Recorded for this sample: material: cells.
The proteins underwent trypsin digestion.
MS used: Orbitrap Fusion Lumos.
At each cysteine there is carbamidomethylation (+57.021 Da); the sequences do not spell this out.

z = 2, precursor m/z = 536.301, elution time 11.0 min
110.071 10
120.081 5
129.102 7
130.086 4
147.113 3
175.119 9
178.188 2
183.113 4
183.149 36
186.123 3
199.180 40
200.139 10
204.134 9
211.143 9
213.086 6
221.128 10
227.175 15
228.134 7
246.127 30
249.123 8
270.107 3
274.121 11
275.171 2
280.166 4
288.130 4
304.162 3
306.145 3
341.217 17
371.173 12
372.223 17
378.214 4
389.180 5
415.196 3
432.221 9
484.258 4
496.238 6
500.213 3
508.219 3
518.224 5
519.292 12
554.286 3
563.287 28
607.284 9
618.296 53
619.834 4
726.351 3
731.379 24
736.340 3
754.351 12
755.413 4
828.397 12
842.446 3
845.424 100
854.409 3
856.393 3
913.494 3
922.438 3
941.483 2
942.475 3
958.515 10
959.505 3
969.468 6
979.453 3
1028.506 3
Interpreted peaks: 175.119 y1, 304.162 y2, 432.221 y3, 618.296 y4, 731.379 y5, 845.424 y6, 958.515 y7, 227.175 b2, 341.217 b3, 415.196 y3-NH3, 828.397 y6-NH3, 941.483 y7-NH3, 199.180 a2, 200.139 internal-LN-CO, 228.134 internal-LN
Best candidate: LLNIWQER [99%]
PTMs: none
Molecular formula: C49H78N14O13
Theoretical neutral mass: 1070.5873 Da
Explained intensity: 48%
Backbone bonds with an ion: 7 of 7
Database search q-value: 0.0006